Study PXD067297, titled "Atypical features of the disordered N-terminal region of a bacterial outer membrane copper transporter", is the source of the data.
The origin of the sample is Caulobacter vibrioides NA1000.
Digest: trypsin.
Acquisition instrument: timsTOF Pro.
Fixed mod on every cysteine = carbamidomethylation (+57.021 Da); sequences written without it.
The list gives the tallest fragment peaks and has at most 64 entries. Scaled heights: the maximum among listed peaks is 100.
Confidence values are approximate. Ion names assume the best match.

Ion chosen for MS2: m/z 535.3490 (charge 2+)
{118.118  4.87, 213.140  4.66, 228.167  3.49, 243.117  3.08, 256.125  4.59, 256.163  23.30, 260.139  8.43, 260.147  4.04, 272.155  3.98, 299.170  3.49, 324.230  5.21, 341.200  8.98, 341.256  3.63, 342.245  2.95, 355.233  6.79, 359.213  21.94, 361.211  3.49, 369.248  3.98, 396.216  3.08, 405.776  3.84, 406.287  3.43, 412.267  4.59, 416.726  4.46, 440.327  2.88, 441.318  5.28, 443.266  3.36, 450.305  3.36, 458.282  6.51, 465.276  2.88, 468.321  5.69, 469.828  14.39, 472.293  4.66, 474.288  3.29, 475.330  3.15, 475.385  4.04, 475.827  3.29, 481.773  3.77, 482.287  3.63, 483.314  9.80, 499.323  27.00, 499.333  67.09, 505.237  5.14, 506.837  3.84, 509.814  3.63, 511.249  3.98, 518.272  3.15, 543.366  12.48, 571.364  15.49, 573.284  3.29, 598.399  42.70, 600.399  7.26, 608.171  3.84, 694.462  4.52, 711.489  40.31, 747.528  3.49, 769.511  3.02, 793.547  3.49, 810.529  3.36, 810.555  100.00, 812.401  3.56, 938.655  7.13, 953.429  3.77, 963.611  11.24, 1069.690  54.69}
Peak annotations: 499.33 = y4, 598.40 = y5 +V, 711.49 = y6 +L, 810.56 = y7 +V, 405.78 = y7^2, 938.66 = y8 +K, 469.83 = y8^2, 260.14 = b2 +MK, 359.21 = b3 +V, 472.29 = b4 +L, 571.36 = b5 +V, 694.46 = y6-NH3, 243.12 = b2-NH3, 341.20 = b3-H2O, 543.37 = a5, 1069.69 = prec, 341.26 = int. KVL
Candidates, best first:
#1 MKVLVPVKR (almost certain, 99%)
Modified residues: none
Formula: C49H92N14O10S
Precursor error: -0.7 ppm
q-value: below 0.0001
Source protein: Electron transfer flavoprotein subunit beta (CCNA_00764, A0A0H3C4K0)
Protein positions: 1-9
Organism: Caulobacter vibrioides
Order not fixed by the main ion series: P6-R9